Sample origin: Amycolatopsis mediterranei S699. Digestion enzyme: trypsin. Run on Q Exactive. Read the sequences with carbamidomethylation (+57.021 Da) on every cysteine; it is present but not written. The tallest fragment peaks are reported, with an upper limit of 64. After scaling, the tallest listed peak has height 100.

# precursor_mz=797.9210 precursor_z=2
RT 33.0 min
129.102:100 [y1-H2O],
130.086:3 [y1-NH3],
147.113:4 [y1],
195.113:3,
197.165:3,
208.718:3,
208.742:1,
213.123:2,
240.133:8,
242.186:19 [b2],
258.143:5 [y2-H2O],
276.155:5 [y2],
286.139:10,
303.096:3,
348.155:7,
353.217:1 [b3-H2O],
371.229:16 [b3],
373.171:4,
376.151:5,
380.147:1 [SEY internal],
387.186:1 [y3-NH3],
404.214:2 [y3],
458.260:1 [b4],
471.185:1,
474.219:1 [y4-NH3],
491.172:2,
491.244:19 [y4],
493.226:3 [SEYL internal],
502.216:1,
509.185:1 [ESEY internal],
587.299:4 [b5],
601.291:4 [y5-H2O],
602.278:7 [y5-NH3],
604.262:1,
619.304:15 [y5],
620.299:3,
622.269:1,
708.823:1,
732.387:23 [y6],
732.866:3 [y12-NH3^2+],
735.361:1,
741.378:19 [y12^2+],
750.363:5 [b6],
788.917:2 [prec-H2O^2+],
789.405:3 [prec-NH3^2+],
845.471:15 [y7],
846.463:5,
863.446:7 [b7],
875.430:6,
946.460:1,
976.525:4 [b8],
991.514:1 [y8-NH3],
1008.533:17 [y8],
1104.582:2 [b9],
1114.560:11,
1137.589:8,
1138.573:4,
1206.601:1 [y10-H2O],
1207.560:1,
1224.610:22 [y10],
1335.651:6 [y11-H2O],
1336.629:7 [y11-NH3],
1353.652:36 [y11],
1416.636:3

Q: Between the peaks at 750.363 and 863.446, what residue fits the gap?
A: Observed 113.083, residue mass 113.084, matched to leucine or isoleucine (L/I).

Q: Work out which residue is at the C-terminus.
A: K, that is, lysine.

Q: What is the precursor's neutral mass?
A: (m/z − 1.00728) × 2 = 1593.827 Da.

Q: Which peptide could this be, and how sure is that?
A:
- IKESEYLLQSQEK - 0.99

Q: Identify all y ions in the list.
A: y1, y2, y3, y4, y5, y6, y7, y8, y10, y11 and y12.